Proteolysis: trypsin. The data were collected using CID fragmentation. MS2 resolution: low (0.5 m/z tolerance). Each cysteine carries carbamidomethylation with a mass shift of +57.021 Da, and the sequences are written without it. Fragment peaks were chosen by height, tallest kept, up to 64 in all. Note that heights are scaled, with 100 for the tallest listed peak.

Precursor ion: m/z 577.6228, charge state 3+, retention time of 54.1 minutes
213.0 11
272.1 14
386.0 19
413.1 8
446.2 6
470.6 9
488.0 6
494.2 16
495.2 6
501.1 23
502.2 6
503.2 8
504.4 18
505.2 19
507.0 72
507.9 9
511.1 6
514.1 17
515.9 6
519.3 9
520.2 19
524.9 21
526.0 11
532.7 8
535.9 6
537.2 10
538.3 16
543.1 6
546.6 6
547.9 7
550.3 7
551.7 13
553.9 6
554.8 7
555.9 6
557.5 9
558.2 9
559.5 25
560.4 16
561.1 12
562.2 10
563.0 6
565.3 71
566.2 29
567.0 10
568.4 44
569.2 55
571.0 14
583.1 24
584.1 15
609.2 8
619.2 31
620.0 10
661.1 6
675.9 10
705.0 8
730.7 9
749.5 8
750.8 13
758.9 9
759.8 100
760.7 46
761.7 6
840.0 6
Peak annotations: {"759.8": "y14^2", "565.3": "b6", "619.2": "y11^2", "566.2": "b6+i", "386.0": "y3", "514.1": "y4", "494.2": "b5", "272.1": "y2", "213.0": "b2", "675.9": "y12^2", "609.2": "b12^2", "661.1": "y5", "446.2": "y7^2", "495.2": "b5+i"}
Proposed sequence: VLPALAGAM[Oxidation]DDFQNPR
Probability correct: 0.99
Alternative assignments: nothing close
PTMs: oxidation on M9
Calculated monoisotopic mass: 1729.8458 Da
Precursor error: +0.5 ppm
Explained intensity: 33%
Cleavages seen: 9 of 15
Observed mass: 1729.847 Da
Stretches of unproven order: V1-L2, P3-A4, G7-M9, P15-R16